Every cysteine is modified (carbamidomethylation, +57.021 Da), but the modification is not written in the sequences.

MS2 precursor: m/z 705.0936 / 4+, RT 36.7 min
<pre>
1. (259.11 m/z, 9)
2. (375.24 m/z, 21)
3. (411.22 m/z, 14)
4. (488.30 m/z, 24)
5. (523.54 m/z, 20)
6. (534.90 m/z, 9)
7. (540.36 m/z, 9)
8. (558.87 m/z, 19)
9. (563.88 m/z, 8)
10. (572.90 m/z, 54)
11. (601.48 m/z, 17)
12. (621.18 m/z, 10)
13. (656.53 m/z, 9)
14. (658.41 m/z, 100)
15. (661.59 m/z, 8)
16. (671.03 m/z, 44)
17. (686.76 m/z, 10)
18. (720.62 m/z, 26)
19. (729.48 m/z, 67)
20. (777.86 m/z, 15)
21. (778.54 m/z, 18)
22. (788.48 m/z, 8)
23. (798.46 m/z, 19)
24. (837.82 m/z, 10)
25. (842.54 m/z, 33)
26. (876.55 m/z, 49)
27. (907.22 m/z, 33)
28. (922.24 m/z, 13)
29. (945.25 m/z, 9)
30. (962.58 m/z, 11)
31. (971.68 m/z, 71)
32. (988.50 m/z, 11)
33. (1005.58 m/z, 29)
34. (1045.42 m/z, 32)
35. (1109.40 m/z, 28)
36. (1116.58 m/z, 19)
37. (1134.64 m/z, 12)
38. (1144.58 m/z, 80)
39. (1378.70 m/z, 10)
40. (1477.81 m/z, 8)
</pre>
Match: SKRDDADAEGVPVVDEEEFAGLLAER
Reliability: confident, 99%
Alternatives: -
Modified residues: none | Formula: C119H189N33O46 | Monoisotopic mass: 2816.3464 Da | Precursor mass error: -0.4 ppm | Intensity explained: 84% | Cleavages seen: 15 of 25 | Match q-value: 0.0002 | Observed mass: 2816.345 Da | Stretches of unproven order: S1-D7, A8-E9, P12-V13, A24-R26
Peak labels:
<pre>
1. (259.11 m/z, 9) ?
2. (375.24 m/z, 21) y3
3. (411.22 m/z, 14) ?
4. (488.30 m/z, 24) y4
5. (523.54 m/z, 20) b10 2+
6. (534.90 m/z, 9) ?
7. (540.36 m/z, 9) ?
8. (558.87 m/z, 19) ?
9. (563.88 m/z, 8) ?
10. (572.90 m/z, 54) b11 2+
11. (601.48 m/z, 17) y5
12. (621.18 m/z, 10) ?
13. (656.53 m/z, 9) ?
14. (658.41 m/z, 100) y6
15. (661.59 m/z, 8) ?
16. (671.03 m/z, 44) b13 2+
17. (686.76 m/z, 10) ?
18. (720.62 m/z, 26) b14 2+
19. (729.48 m/z, 67) y7
20. (777.86 m/z, 15) b15 2+
21. (778.54 m/z, 18) ?
22. (788.48 m/z, 8) b7
23. (798.46 m/z, 19) ?
24. (837.82 m/z, 10) y15 2+
25. (842.54 m/z, 33) b16 2+
26. (876.55 m/z, 49) y8
27. (907.22 m/z, 33) b17 2+
28. (922.24 m/z, 13) ?
29. (945.25 m/z, 9) ?
30. (962.58 m/z, 11) b18-H2O 2+
31. (971.68 m/z, 71) b18 2+
32. (988.50 m/z, 11) b9
33. (1005.58 m/z, 29) y9
34. (1045.42 m/z, 32) b10 or b19 2+
35. (1109.40 m/z, 28) b21 2+
36. (1116.58 m/z, 19) y10-H2O or a11
37. (1134.64 m/z, 12) y10
38. (1144.58 m/z, 80) b11
39. (1378.70 m/z, 10) y12
40. (1477.81 m/z, 8) y13
</pre>

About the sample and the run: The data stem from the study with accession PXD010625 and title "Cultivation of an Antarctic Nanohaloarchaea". Recorded for this sample: run type: fraction series; organism: Candidatus Nanohaloarchaeum antarcticus with Halorubrum lacusprofundi (enrichment co-culture); material: cells (whole cell protein extract); extract: SDS-PAGE gel slice, in-gel trypsin digest; fraction: gel slice 95-175 kDa. The proteins had been digested by trypsin. MS instrument: Orbitrap Fusion Lumos. Fragment m/z values are accurate only to about 0.5.